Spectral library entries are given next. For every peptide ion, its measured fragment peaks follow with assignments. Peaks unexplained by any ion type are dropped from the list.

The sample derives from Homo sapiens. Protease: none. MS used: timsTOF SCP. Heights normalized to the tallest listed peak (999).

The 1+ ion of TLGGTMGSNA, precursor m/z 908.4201
430.227	301	b5
462.164	169	y5-17
479.195	559	y5
543.263	508	b6-18
561.269	142	b6
600.283	570	b7-18
618.290	150	b7
676.276	139	y8-18
687.315	139	b8-18
694.282	681	y8
801.340	302	b9-18
819.374	497	b9
890.417	999	precursor-18
Match probability: 0.99

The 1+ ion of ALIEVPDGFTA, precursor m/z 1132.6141
270.110	21	int PDG
298.215	80	b3
342.206	51	int IEV
356.225	15	int LIE
399.261	13	a4
417.179	136	int PDGF
427.256	287	b4
455.283	25	int LIEV
498.328	37	a5
510.225	15	y5
518.225	80	int PDGFT
526.325	100	b5
589.264	116	y6-18
607.273	999	y6
706.345	109	y7
795.428	14	b8
835.388	15	y8
942.502	64	b9
Match probability: 0.90